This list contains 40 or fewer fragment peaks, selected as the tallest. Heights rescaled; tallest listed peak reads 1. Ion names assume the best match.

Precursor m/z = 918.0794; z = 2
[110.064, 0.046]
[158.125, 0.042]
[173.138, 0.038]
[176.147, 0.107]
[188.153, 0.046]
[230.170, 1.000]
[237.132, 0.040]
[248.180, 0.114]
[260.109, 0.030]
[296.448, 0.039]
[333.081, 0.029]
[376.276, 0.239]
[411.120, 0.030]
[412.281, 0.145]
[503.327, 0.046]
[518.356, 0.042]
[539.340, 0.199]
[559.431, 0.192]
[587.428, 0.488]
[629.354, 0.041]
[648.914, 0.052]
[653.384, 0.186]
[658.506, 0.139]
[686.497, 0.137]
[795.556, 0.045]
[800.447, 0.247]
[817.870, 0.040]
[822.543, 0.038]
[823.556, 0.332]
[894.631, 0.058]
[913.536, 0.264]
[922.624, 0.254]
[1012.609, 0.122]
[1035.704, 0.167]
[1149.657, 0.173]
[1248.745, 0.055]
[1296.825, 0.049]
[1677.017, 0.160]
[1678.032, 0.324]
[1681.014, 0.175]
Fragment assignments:
- 230.170: tag ion
- 376.276: y1
- 518.356: b5^2
- 539.340: y2
- 559.431: a1
- 587.428: b1
- 648.914: b7^2
- 653.384: y3
- 658.506: a2
- 686.497: b2
- 795.556: a3
- 800.447: y4
- 823.556: b3
- 894.631: a4
- 913.536: y5
- 922.624: b4
- 1012.609: y6
- 1035.704: b5
- 1149.657: y7
- 1296.825: b7
Peptide: [TMT6plex]-K[TMT6plex]VHVIFNYK[TMT6plex] (confidence 0.99)
Mass error: +0.3 ppm
Cleavages seen: 8 of 8
Organism: Homo sapiens
Measured neutral mass: 1834.144 Da

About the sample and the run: Sample species: Homo sapiens. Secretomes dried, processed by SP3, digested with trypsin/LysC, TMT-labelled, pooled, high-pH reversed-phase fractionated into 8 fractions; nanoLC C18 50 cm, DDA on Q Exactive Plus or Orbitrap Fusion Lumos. Recorded for this sample: material: secretome (cell culture supernatant). The enzyme used for digestion was trypsin.